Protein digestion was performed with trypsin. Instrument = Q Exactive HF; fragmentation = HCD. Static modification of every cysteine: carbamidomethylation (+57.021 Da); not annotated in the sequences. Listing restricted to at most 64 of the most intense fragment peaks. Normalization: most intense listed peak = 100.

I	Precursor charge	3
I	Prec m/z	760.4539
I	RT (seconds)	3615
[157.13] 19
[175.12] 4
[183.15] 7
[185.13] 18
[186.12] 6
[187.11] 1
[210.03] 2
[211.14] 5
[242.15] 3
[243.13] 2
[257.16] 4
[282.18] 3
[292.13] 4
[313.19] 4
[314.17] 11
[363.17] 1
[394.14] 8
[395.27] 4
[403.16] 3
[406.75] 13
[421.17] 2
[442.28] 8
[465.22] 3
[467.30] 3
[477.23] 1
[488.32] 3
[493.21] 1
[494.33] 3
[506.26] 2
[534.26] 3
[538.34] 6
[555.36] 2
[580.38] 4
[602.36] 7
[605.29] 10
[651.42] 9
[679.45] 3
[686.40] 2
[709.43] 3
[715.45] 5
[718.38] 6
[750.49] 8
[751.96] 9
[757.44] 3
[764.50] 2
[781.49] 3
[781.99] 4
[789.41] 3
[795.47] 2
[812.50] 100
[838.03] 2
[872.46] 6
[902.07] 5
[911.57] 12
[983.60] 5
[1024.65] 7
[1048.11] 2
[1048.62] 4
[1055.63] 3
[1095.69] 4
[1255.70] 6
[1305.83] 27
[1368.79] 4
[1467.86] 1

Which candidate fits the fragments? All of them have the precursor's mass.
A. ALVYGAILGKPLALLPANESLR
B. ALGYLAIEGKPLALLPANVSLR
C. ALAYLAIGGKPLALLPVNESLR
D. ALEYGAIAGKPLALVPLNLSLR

D fits best.

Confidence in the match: 99%
Marked peaks: y1 at 175.12, y4 at 488.32, y5 at 602.36, y6 at 715.45, y7 at 812.50, y7^2+ at 406.75, y8 at 911.57, y9 at 1024.65, y10 at 1095.69, y12 at 1305.83, y15^2+ at 781.49, y16^2+ at 838.03, y18^2+ at 902.07, y19^2+ at 983.60, y20^2+ at 1048.11, b2 at 185.13, b3 at 314.17, b4 at 477.23, b5 at 534.26, b6 at 605.29, b7 at 718.38, b8 at 789.41, b13 at 1255.70, b14 at 1368.79, b15 at 1467.86, y7-NH3 at 795.47, a2 at 157.13, a5 at 506.26, int(PL-CO) at 183.15, int(GK) at 186.12, int(PL) at 211.14, int(GAI) at 242.15, int(LE) at 243.13, int(AGK) at 257.16, int(PLA) at 282.18, int(YGA) at 292.13, int(GAIA) at 313.19, int(PLAL) at 395.27, int(EYGA) at 421.17, int(PLALV) at 494.33, y15^2+ M+1 at 781.99, y20^2+ M+1 at 1048.62